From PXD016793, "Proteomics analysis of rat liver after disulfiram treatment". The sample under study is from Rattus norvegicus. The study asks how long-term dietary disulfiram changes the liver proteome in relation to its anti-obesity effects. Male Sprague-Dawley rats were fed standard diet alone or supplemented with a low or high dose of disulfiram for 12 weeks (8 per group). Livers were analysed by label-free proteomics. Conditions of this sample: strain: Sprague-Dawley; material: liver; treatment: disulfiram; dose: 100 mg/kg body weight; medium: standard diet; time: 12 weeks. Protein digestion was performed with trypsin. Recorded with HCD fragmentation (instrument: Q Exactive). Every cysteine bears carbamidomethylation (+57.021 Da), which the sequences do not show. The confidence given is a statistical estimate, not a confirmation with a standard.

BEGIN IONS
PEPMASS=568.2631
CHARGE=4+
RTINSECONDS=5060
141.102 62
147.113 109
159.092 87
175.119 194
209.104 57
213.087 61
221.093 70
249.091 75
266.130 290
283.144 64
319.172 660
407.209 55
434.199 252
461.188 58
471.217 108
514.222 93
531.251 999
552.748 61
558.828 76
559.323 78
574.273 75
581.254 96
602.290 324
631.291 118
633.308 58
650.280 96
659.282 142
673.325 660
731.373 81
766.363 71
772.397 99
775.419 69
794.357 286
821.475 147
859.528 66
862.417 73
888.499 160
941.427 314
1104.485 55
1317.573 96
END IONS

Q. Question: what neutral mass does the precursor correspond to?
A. 2269.023 Da, i.e. (m/z − 1.00728) × 4.

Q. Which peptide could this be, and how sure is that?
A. AHHDLGYFYGSSYVAAPDGSR
Conf.: confident
Next best: none close

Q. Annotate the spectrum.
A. 175.119 = y1; 209.104 = b2; 213.087 = int. PD; 221.093 = int. GY; 266.130 = y5(2+); 319.172 = y3; 434.199 = y4; 461.188 = b4; 471.217 = b8(2+); 514.222 = y5-NH3; 531.251 = y5; 552.748 = b9(2+); 574.273 = b5; 581.254 = b10(2+); 602.290 = y6; 631.291 = b6; 659.282 = b12-H2O(2+); 673.325 = y7; 766.363 = a7; 772.397 = y8; 794.357 = b7; 941.427 = b8; 1104.485 = b9; 1317.573 = b12-H2O

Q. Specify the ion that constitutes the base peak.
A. m/z 531.251 = y5; the last 5 residues (PDGSR), charge 1+.